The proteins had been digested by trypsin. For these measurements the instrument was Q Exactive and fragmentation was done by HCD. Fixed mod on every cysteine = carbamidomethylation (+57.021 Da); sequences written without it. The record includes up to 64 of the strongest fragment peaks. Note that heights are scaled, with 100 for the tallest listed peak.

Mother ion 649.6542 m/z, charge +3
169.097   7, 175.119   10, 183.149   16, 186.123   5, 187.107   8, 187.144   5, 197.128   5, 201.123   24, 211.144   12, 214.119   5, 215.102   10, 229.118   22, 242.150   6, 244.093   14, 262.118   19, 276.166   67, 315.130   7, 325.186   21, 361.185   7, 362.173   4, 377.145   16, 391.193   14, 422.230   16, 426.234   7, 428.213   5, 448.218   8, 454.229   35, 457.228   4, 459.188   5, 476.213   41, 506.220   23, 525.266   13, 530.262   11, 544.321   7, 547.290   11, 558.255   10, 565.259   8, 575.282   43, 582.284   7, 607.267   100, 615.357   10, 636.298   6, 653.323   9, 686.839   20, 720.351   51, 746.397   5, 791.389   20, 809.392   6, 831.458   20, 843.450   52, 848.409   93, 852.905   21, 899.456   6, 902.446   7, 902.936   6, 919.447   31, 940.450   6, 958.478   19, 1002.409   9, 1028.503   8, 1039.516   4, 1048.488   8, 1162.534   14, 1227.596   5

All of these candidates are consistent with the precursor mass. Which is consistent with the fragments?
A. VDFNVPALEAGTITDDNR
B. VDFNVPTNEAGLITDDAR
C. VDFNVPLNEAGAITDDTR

C, which is VDFNVPLNEAGAITDDTR. Matching b and y ions: 6 for A, 7 for B and 19 for C.

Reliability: 99%
Identified fragments: 175.119 y1, 183.149 int(PL-CO), 186.123 int(NV-CO), 187.107 a2, 197.128 int(VP), 211.144 int(PL), 214.119 int(NV), 215.102 b2, 242.150 int(GAI), 244.093 int(NE), 262.118 int(FN), 276.166 y2, 315.130 int(NEA), 325.186 int(PLN), 361.185 int(FNV), 362.173 b3, 377.145 int(DFN), 391.193 y3, 428.213 int(LNEA), 448.218 a4, 454.229 int(PLNE), 459.188 b4-NH3, 476.213 b4, 506.220 y4, 525.266 int(PLNEA), 547.290 a5, 558.255 b5-NH3, 575.282 b5, 582.284 int(PLNEAG), 607.267 y5, 686.839 y13 2+, 720.351 y6, 791.389 y7, 848.409 y8, 899.456 b8, 919.447 y9, 1028.503 b9, 1048.488 y10, 1162.534 y11, 1227.596 b12